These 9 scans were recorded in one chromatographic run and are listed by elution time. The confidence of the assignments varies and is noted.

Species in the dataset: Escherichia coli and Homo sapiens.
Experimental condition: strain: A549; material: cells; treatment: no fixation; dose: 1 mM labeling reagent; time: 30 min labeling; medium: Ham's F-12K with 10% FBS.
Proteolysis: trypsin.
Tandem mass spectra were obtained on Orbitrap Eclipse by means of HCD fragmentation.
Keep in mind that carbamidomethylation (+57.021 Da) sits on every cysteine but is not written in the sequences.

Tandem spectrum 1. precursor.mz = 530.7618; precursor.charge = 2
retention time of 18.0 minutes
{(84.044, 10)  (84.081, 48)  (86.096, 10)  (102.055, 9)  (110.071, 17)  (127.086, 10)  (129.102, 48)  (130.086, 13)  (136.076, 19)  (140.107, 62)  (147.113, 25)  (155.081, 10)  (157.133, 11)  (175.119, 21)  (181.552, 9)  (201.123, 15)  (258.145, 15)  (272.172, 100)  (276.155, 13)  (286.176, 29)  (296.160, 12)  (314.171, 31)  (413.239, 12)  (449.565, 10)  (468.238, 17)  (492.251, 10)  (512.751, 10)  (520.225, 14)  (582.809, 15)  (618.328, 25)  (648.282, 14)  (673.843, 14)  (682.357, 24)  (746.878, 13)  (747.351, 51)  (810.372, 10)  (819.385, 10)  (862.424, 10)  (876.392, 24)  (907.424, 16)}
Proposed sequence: K(prop)EVQDEEK
ID confidence: medium, 80%
Not ruled out: (prop)-KEVQDEEK - very low, 10%
Positional isomers that this scan does not fully resolve.
Fragment assignments (first sequence): 84.044 -> E-H2O immonium, 84.081 -> K-NH3 immonium, 102.055 -> E immonium, 129.102 -> y(1)-H2O, 130.086 -> y(1)-NH3, 147.113 -> y(1), 157.133 -> a(1), 258.145 -> y(2)-H2O, 276.155 -> y(2), 286.176 -> a(2), 296.160 -> b(2)-H2O, 314.171 -> b(2), 413.239 -> b(3), 520.225 -> y(4), 648.282 -> y(5), 747.351 -> y(6), 876.392 -> y(7)

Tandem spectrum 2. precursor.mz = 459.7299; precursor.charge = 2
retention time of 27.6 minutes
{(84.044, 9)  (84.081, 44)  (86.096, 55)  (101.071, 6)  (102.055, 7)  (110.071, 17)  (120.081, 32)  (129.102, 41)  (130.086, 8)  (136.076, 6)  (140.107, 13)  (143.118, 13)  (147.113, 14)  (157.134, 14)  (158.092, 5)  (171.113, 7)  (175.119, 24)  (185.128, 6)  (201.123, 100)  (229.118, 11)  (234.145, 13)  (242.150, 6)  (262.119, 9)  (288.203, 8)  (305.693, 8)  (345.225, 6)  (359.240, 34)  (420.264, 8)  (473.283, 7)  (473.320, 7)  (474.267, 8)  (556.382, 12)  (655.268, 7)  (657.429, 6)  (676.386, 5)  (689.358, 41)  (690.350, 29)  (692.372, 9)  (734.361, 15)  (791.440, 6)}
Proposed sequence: none found

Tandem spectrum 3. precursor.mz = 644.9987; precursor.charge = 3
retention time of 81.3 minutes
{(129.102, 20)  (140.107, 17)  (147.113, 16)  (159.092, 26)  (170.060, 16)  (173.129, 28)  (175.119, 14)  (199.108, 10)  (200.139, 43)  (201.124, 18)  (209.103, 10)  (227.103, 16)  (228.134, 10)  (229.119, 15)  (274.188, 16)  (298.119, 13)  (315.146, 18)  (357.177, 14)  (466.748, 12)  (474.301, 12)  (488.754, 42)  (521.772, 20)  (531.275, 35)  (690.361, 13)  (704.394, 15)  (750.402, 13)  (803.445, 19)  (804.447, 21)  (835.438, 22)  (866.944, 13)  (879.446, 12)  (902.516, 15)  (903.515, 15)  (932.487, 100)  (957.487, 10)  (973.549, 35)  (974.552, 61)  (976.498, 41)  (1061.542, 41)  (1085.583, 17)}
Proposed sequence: SKK(prop)VEEAEPEEFVVEK
ID confidence: very low, 25%
Not ruled out: SK(prop)KVEEAEPEEFVVEK - very low, 10%
Positional isomers that this scan does not fully resolve.
Fragment assignments (first sequence): 129.102 -> y(1)-H2O, 147.113 -> y(1), 199.108 -> b(2)-NH3, 488.754 -> y(8)^2+, 750.402 -> y(6), 879.446 -> y(7), 957.487 -> b(8), 976.498 -> y(8)

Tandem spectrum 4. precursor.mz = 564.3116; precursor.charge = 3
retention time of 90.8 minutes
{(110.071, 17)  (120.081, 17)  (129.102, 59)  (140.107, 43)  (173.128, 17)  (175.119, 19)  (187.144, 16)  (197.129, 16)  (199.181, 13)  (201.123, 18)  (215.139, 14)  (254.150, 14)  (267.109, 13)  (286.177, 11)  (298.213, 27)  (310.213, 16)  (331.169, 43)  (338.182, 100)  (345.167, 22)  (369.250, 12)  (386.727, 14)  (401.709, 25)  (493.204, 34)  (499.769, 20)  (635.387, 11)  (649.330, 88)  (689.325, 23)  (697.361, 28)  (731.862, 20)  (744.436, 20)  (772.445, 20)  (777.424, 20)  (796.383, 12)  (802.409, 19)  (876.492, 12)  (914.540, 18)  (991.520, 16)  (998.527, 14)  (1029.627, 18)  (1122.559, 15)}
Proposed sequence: IK(prop)ATVMDVKPVDYR
ID confidence: fairly high, 90%
Fragment assignments: 175.119 -> y(1), 298.213 -> b(2), 338.182 -> y(2), 369.250 -> b(3), 649.330 -> y(5), 697.361 -> y(12)^2+, 777.424 -> y(6), 876.492 -> y(7), 991.520 -> y(8), 1122.559 -> y(9)

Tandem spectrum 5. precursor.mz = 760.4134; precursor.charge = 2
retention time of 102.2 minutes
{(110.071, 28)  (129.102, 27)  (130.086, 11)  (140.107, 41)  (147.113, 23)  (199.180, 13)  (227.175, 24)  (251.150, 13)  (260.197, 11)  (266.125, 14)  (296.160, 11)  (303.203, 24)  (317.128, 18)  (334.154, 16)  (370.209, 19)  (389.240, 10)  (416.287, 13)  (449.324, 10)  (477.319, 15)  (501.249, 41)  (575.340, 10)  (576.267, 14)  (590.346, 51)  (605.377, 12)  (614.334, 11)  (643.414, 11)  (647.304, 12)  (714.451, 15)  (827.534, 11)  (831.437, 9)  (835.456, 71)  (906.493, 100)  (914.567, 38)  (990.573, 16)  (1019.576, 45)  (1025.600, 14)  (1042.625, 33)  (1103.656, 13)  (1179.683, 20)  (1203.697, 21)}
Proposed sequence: MGQK(prop)IAPYSVEIK
ID confidence: fairly high, 90%
Fragment assignments: 129.102 -> y(1)-H2O, 130.086 -> y(1)-NH3, 147.113 -> y(1), 260.197 -> y(2), 317.128 -> b(3), 370.209 -> internal GQK(prop), 389.240 -> y(3), 501.249 -> b(4), 575.340 -> y(5), 576.267 -> internal PYSVE, 614.334 -> b(5), 835.456 -> y(7), 906.493 -> y(8), 1019.576 -> y(9), 1203.697 -> y(10)

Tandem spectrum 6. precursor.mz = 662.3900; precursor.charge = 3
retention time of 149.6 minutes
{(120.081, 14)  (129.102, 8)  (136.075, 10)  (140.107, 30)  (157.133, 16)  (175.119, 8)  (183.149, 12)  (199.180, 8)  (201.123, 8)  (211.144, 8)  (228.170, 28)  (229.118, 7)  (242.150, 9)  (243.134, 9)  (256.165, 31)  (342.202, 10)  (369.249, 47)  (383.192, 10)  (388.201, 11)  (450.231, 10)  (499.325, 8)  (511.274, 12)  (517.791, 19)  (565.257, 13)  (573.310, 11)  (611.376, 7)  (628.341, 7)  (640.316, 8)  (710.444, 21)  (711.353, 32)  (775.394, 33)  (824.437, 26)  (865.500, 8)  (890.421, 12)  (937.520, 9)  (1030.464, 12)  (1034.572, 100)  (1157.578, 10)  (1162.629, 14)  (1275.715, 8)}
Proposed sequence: K(prop)ALIEVLQPLIAEHQAR
ID confidence: fairly high, 85%
Not ruled out: (prop)-KALIEVLQPLIAEHQAR - very low, 5%
Positional isomers that this scan does not fully resolve.
Fragment assignments (first sequence): 157.133 -> a(1), 175.119 -> y(1), 183.149 -> internal PL-CO, 201.123 -> internal EV-CO, 211.144 -> internal PL, 228.170 -> a(2), 229.118 -> internal EV, 242.150 -> internal LQ, 243.134 -> internal IE, 256.165 -> b(2), 342.202 -> internal IEV, 369.249 -> b(3), 511.274 -> y(4), 517.791 -> y(9)^2+, 573.310 -> y(10)-NH3^2+, 611.376 -> b(5), 640.316 -> y(5), 710.444 -> b(6), 711.353 -> y(6), 824.437 -> y(7), 865.500 -> y(15)^2+, 937.520 -> y(8), 1034.572 -> y(9), 1162.629 -> y(10), 1275.715 -> y(11)

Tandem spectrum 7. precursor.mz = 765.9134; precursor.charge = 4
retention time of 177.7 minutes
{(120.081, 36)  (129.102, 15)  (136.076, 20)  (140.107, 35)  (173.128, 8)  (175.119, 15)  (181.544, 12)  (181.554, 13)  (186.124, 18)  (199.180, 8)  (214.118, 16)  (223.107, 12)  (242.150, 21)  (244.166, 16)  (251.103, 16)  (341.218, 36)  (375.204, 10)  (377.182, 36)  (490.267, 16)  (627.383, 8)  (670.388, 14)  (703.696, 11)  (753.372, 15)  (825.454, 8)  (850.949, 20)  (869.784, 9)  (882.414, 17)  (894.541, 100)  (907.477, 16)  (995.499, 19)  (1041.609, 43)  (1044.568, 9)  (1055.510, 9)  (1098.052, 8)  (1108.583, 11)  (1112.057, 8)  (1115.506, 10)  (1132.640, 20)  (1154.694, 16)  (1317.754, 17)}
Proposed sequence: unidentified

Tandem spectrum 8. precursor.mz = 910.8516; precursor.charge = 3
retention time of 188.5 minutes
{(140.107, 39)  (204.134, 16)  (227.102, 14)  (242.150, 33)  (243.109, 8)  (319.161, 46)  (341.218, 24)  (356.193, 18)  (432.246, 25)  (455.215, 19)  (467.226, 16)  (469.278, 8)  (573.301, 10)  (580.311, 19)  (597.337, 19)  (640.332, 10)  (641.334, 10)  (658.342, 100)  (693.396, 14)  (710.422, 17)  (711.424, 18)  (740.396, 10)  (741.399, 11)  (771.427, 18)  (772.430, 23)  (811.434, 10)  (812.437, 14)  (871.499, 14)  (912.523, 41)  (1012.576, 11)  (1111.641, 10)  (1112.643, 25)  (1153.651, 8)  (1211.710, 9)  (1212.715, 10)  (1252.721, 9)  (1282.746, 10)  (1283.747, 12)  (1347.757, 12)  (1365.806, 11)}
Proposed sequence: NIIVQFGVREVTAAQVARVLGMMAR as its M+1 isotope
ID confidence: low, 45%
Not ruled out: VLGSSVAGLRAAAPASPFRQLLQPAPR - very low, 10%
The fragments do not clearly separate these candidates.
Fragment assignments (first sequence): 341.218 -> b(3), 741.399 -> b(14)-NH3^2+, 772.430 -> b(7), 871.499 -> b(8), 1111.641 -> b(21)^2+

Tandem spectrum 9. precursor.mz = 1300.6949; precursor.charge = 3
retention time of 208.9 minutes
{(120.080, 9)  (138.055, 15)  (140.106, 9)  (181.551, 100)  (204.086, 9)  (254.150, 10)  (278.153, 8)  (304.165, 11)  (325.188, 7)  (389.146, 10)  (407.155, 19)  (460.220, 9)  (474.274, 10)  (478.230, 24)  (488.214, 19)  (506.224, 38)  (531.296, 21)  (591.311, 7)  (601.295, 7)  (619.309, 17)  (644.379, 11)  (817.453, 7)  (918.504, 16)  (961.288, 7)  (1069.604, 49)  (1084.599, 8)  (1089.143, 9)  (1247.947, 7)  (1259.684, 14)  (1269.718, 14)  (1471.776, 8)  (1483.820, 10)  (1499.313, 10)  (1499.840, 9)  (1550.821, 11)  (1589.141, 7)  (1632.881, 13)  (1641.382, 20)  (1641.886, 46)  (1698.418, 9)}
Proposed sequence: N(deam)SFGVIPSTPLAIHTPLMPNQSIDVSLPLNTLGPVMK
ID confidence: fairly high, 85%
Fragment assignments: 120.080 -> F immonium, 254.150 -> internal GPV, 278.153 -> y(2), 304.165 -> internal FGV, 325.188 -> internal PLN, 389.146 -> b(4)-H2O, 407.155 -> b(4), 474.274 -> y(4), 478.230 -> a(5), 488.214 -> b(5)-H2O, 506.224 -> b(5), 531.296 -> y(5), 591.311 -> a(6), 601.295 -> b(6)-H2O, 619.309 -> b(6), 644.379 -> y(6), 1069.604 -> y(10), 1269.718 -> y(12), 1483.820 -> y(14), 1632.881 -> y(31)-NH3^2+, 1641.382 -> y(31)^2+, 1641.886 -> y(31)^2+ 13C